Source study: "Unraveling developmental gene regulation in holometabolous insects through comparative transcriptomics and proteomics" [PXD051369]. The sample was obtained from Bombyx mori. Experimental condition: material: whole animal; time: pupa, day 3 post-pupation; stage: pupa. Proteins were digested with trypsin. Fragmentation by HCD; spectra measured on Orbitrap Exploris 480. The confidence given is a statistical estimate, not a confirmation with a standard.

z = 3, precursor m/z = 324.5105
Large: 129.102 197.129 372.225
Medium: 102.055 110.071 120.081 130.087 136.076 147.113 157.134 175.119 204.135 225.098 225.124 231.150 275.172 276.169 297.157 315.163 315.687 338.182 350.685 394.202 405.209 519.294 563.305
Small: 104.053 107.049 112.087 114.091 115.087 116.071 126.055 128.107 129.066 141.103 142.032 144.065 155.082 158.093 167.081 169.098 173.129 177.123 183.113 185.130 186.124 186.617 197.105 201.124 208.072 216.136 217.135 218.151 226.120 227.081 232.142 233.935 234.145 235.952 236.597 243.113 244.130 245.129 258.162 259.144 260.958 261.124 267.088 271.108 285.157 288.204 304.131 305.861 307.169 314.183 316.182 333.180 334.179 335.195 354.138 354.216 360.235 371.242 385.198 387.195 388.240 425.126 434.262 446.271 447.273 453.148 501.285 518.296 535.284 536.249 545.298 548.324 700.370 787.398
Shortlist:
* ALSHEVTSK	0.99
Formula: C41H70N12O15; Theoretical neutral mass: 970.5084 Da; Matched intensity: 30%; Protein match: NADH dehydrogenase [ubiquinone] 1 alpha subcomplex subunit 10, mitochondrial (101745480, A0A8R2ALS2); Location: 244-252; Protein's organism: Bombyx mori
Peak annotations: immonium E = 102.055, immonium H = 110.071, y1-H2O = 129.102, y1-NH3 = 130.087, y1 = 147.113, a2 = 157.134, b2 = 185.130, y2-H2O = 216.136, y2 = 234.145, y3 = 335.195, y6^2+ = 350.685, y7-H2O^2+ = 385.198, y7^2+ = 394.202, y4 = 434.262, y5-H2O = 545.298, y5 = 563.305, y6 = 700.370, y7 = 787.398